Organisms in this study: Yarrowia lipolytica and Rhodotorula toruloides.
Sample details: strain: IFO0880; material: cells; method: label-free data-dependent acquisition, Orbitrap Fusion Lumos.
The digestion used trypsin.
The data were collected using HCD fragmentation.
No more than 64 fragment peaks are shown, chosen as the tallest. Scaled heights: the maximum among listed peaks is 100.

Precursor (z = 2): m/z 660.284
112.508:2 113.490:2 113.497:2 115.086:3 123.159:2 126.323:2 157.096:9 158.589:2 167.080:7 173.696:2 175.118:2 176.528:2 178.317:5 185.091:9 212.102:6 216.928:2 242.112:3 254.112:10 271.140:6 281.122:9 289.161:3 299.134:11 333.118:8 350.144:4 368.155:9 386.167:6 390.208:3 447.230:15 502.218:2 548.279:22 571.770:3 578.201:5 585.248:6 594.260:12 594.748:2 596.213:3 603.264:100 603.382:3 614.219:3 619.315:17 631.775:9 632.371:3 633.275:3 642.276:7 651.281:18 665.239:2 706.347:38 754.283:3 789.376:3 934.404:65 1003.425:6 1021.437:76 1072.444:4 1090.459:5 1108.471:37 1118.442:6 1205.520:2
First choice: GGPSSC[+125.0477]SATGTNR
ID confidence: 0.99
Mods: N-ethylmaleimide on C6 | Matched intensity: 85% | Backbone bonds with an ion: 12 of 12 | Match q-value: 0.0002 | Source protein: Protease 1 (P15636) | Protein positions: 416-428 | Observed mass: 1318.553 Da | Order not fixed by the main ion series: none
Peak assignments:
112.508 2 ?
113.490 2 ?
113.497 2 ?
115.086 3 ?
123.159 2 ?
126.323 2 ?
157.096 9 int PS-CO
158.589 2 ?
167.080 7 int PS-H2O
173.696 2 ?
175.118 2 y1
176.528 2 ?
178.317 5 ?
185.091 9 int PS
212.102 6 b3
216.928 2 ?
242.112 3 int GPS
254.112 10 ?
271.140 6 a4
281.122 9 b4-H2O
289.161 3 y2
299.134 11 b4
333.118 8 ?
350.144 4 ?
368.155 9 b5-H2O
386.167 6 b5
390.208 3 y3
447.230 15 y4
502.218 2 y9-H2O²⁺
548.279 22 y5
571.770 3 ?
578.201 5 ?
585.248 6 ?
594.260 12 y11-H2O²⁺
594.748 2 y11-NH3²⁺
596.213 3 b6-H2O
603.264 100 y11²⁺
603.382 3 ?
614.219 3 b6
619.315 17 y6
631.775 9 y12²⁺
632.371 3 ?
633.275 3 ?
642.276 7 ?
651.281 18 precursor-H2O²⁺
665.239 2 ?
706.347 38 y7
754.283 3 b8-H2O
789.376 3 ?
934.404 65 y8
1003.425 6 y9-H2O
1021.437 76 y9
1072.444 4 ?
1090.459 5 y10-H2O
1108.471 37 y10
1118.442 6 ?
1205.520 2 y11